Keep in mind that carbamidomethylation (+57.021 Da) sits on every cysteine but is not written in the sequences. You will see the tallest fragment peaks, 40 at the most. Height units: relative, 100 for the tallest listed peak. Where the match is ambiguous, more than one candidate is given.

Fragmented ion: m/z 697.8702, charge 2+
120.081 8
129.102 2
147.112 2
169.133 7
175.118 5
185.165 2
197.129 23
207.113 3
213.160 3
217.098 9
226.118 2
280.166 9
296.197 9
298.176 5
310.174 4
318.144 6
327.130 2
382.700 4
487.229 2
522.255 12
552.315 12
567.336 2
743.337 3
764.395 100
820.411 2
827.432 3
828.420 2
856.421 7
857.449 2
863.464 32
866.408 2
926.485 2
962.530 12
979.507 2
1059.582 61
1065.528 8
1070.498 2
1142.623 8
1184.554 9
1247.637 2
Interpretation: FSTPVVPDYTLR - very high, 99%
Modified residues: none | Formula: C65H99N15O19 | Intensity explained: 80% | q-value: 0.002 | Protein: Mitogen-activated protein kinase-binding protein 1 (LOC113502505, A0A7E5WGS8) | Protein positions: 776-787
Assignments:
120.081 8 immonium F
129.102 2 none
147.112 2 none
169.133 7 PV-CO internal
175.118 5 y1
185.165 2 none
197.129 23 PV internal
207.113 3 a2
213.160 3 none
217.098 9 b2-H2O
226.118 2 none
280.166 9 TPV-H2O internal
296.197 9 PVV internal
298.176 5 TPV internal
310.174 4 none
318.144 6 b3-H2O
327.130 2 none
382.700 4 y6++
487.229 2 none
522.255 12 none
552.315 12 y4
567.336 2 none
743.337 3 none
764.395 100 y6
820.411 2 none
827.432 3 none
828.420 2 none
856.421 7 none
857.449 2 none
863.464 32 y7
866.408 2 none
926.485 2 none
962.530 12 y8
979.507 2 none
1059.582 61 y9
1065.528 8 none
1070.498 2 none
1142.623 8 y10-H2O
1184.554 9 none
1247.637 2 none

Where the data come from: The study's record names Spodoptera frugiperda and Trichoplusia ni. The sample: strain: High Five; material: cells; extract: tryptic peptides, high pH reversed-phase prefractionated; method: MaxQuant Andromeda peak list, HCD FTMS. Cleaved with trypsin. Fragment peaks have been charge-reduced to 1+ wherever their charge could be determined.